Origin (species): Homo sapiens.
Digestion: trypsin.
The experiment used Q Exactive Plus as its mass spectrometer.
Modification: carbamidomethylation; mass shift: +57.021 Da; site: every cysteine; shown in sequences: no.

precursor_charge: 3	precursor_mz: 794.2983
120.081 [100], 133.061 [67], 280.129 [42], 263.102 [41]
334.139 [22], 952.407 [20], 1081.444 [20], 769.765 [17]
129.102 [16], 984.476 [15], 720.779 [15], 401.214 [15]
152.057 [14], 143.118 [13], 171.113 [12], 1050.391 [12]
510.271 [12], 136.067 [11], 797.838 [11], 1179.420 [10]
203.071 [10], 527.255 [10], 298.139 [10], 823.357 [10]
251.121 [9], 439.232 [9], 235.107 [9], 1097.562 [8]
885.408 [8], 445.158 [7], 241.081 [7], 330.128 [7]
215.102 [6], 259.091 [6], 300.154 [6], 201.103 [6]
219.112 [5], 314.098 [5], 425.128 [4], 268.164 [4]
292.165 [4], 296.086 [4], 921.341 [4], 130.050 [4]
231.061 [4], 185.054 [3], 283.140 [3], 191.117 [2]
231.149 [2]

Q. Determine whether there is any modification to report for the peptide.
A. Yes. To be listed: phosphorylation on S6.

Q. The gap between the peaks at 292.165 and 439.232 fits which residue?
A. A gap of 147.067 fits phenylalanine (F), residue mass 147.068.

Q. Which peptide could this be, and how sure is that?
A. KYFAES(ph)DEEEDDVDFAMFN 99%

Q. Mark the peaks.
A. 120.081 -> imm F; 133.061 -> y1; 191.117 -> FA-CO internal; 215.102 -> DV internal; 219.112 -> FA internal; 231.061 -> DD internal; 241.081 -> EE-H2O internal; 259.091 -> EE internal; 263.102 -> y2-NH3; 280.129 -> y2; 292.165 -> b2; 330.128 -> DDV internal; 334.139 -> DFA internal; 439.232 -> b3; 445.158 -> DDVD internal; 510.271 -> b4; 720.779 -> b12-H3PO4(2+); 769.765 -> b12(2+); 823.357 -> b7-H3PO4; 921.341 -> b7; 952.407 -> b8-H3PO4; 1050.391 -> b8; 1081.444 -> b9-H3PO4; 1179.420 -> b9

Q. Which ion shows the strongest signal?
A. The m/z 120.081 peak is imm F, meaning the immonium ion of phenylalanine.

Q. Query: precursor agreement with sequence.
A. m/z calculated: 794.2995. Resulting error: -1.5 ppm.